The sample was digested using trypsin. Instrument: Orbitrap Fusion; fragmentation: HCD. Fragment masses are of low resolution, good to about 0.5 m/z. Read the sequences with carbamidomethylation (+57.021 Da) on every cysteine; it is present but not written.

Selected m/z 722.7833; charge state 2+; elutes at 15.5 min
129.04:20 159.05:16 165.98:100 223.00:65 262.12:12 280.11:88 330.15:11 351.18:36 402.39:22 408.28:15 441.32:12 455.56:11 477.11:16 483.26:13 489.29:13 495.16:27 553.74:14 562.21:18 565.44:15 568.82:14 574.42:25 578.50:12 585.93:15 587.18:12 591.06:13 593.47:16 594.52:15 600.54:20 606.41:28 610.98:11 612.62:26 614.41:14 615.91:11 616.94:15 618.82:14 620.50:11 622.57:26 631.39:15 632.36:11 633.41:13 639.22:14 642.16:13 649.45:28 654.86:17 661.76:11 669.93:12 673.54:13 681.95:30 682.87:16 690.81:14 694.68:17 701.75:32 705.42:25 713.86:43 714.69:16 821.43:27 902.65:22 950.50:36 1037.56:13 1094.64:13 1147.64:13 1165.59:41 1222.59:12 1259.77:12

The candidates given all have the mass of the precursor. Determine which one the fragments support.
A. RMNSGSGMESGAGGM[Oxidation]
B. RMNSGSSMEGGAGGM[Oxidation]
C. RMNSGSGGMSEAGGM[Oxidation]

Answer: A
Match counts for b and y ions: 15 for A, 13 for B and 11 for C.

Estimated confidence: 99%
Assignments:
165.98 y1
280.11 y3
223.00 y2
713.86 precursor-H2O++
1165.59 b12
351.18 y4
950.50 b9
495.16 y6
821.43 b8
129.04 a1
408.28 y5
1094.64 b11
1037.56 b10
633.41 b6
1147.64 b12-H2O
489.29 b4
1222.59 b13
262.12 y3-H2O